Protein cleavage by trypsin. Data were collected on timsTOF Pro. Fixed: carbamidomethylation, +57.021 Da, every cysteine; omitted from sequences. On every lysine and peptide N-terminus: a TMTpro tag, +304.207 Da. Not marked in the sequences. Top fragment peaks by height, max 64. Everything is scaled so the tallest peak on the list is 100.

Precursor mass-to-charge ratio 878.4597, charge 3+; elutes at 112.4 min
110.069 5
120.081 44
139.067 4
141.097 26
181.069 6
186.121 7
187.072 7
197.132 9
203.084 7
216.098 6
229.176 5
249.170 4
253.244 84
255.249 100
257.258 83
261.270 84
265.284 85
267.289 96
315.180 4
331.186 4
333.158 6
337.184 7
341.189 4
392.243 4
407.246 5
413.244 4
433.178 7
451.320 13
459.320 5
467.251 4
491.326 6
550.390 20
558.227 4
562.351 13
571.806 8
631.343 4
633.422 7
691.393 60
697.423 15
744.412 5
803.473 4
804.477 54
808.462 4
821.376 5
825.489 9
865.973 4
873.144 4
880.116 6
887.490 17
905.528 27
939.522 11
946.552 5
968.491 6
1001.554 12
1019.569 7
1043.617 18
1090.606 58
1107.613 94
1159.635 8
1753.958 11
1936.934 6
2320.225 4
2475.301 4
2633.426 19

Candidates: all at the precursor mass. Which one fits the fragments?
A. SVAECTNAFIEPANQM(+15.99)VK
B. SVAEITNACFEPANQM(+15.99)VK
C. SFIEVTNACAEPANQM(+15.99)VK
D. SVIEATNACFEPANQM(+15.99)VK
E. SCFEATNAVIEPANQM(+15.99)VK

Candidate B. The b and y ions that match come to 11 for A, 15 for B, 9 for C, 13 for D and 9 for E.

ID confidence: 99%
Fragment annotation:
120.081	immonium F
392.243	b1
413.244	y4²⁺
451.320	y1
550.390	y2
562.351	b3
633.422	y3-CH4SO
691.393	b4
697.423	y3
804.477	b5
808.462	y4-NH3
825.489	y4
905.528	b6
939.522	y5
1001.554	b7-H2O
1019.569	b7
1043.617	y7-CH4SO
1090.606	b8
1107.613	y7
1936.934	b15